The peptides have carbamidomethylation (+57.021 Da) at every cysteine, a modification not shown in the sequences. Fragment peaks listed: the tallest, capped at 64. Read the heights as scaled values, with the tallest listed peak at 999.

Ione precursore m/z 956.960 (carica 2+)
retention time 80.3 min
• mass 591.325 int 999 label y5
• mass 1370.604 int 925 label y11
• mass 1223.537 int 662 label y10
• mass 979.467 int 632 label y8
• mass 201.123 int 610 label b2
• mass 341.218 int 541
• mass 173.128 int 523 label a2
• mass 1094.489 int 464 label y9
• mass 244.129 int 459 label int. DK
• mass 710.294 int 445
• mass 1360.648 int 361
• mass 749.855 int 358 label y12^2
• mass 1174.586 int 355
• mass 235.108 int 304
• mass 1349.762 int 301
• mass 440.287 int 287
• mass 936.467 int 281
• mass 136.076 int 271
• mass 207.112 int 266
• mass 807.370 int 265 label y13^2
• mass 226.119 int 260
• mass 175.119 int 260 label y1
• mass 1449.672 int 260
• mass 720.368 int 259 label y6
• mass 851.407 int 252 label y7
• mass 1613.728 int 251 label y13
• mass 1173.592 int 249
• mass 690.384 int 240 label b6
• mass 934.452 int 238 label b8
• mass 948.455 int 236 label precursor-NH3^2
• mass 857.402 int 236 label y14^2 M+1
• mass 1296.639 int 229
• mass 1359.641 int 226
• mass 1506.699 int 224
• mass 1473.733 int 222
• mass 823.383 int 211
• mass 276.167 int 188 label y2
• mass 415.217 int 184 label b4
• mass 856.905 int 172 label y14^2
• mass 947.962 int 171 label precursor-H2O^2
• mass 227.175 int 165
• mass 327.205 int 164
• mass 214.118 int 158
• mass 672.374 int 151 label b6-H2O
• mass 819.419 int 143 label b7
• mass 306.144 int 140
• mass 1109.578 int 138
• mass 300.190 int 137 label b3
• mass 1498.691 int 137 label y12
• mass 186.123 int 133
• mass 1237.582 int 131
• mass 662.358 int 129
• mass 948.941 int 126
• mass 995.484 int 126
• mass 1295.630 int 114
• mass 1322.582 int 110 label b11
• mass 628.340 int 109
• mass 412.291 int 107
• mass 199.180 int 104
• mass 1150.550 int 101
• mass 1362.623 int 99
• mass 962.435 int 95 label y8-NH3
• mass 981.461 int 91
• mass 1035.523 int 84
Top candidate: SLVDKFEDQMEPAFTR (0.99)
PTMs: none
Elemental formula: C84H129N21O28S
Share of listed intensity explained: 55%
Backbone bonds with an ion: 12 of 15
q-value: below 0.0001
Protein match: HlyD family type I secretion periplasmic adaptor subunit (EHO51_08575, A0A3G8M7J4)
Protein positions: 2-17
Precursor neutral mass: 1911.905 Da

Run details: The specimen is from Methylocystis hydrogenophila. Recorded for this sample: strain: SC2; material: cells. Digestion enzyme: trypsin. The peptides were measured on Q Exactive.